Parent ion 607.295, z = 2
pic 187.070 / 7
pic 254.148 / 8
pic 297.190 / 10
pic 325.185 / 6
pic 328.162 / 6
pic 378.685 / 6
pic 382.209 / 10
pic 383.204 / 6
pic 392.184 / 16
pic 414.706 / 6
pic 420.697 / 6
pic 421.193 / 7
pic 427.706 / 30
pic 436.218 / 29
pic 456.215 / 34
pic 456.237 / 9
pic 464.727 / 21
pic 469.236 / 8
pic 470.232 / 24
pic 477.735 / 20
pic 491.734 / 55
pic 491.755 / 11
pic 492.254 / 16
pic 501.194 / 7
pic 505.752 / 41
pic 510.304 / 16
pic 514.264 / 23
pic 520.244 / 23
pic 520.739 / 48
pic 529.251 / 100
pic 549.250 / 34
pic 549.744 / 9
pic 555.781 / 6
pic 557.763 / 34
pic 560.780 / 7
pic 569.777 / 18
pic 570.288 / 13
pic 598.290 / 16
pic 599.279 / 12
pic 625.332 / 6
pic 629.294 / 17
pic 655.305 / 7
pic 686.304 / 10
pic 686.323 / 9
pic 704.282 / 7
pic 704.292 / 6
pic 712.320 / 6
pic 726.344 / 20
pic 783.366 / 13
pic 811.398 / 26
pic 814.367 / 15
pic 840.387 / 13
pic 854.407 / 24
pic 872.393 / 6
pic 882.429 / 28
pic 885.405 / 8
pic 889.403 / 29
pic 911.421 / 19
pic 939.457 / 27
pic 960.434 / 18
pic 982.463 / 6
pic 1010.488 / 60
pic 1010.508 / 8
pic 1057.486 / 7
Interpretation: VGPAGKDGEAGAQG
Confidence in the match: 99%
Mods: none
Matched intensity: 54%
Bond coverage: 12 of 13
Organism: Mus musculus
Precursor neutral mass: 1212.575 Da
Annotation:
m/z 187.070: y2-NH3
m/z 254.148: b3
m/z 325.185: b4
m/z 328.162: internal AGAQ
m/z 382.209: b5
m/z 470.232: b11++
m/z 505.752: b12++
m/z 510.304: b6
m/z 520.244: y12-H2O++
m/z 520.739: y12-NH3++
m/z 529.251: y12++
m/z 549.250: y13-NH3++
m/z 557.763: y13++
m/z 560.780: b13-H2O++
m/z 569.777: b13++
m/z 598.290: precursor-H2O++
m/z 625.332: b7
m/z 704.282: y8
m/z 811.398: b9
m/z 814.367: y9-H2O
m/z 882.429: b10
m/z 889.403: y10
m/z 939.457: b11
m/z 960.434: y11
m/z 1010.488: b12
m/z 1057.486: y12

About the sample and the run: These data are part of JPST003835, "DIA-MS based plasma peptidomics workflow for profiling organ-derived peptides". Organism(s): Mus musculus. Sample details: material: plasma; extract: endogenous peptide extract. Protease: none. Mass spectrometer: timsTOF HT.